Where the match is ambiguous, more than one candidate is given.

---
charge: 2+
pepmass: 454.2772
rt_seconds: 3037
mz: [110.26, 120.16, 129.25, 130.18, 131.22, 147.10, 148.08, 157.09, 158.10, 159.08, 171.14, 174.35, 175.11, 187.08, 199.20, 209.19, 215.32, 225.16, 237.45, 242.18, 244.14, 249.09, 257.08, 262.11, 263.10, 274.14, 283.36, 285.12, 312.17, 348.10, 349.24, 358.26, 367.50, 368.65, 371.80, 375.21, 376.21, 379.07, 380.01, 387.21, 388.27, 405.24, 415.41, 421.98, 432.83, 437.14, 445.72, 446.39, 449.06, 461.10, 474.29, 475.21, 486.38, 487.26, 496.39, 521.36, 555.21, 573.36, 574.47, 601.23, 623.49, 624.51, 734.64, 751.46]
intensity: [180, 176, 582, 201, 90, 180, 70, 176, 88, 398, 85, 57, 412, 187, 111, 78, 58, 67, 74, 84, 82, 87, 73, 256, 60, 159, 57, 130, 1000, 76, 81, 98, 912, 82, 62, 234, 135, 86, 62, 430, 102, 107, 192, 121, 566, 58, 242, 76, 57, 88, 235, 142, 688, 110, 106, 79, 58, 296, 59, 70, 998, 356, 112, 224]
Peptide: [+43.0058]-IQHVLVR (very likely)
Mods: carbamylation on the N-terminus
Precursor mass error: -0.1 ppm
Matched intensity: 46%
Cleavages seen: 6 of 6
Neutral mass: 906.540 Da
Order not fixed by the main ion series: none
Fragment matches: y1 +R at 175.11, y2 +V at 274.14, y3 +L at 387.21, y4 +V at 486.38, y5 +H at 623.49, y5^2+ at 312.17, y6 +Q at 751.46, b1 +[+43.0058]-I at 157.09, b2 +Q at 285.12, b4 +HV at 521.36, b6^2+ +LV at 367.50, b3-NH3 at 405.24, y3 isotope at 388.27, y4 isotope at 487.26, y5 isotope at 624.51

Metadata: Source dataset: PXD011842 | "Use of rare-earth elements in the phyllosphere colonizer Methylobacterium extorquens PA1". The biological source of the sample is Methylorubrum extorquens PA1. Experimental condition: strain: PA1; material: bacterial cells. Proteolysis was carried out with trypsin. Instrument: Orbitrap Fusion, HCD. Fragments were measured at unit resolution, so match them within 0.5 m/z.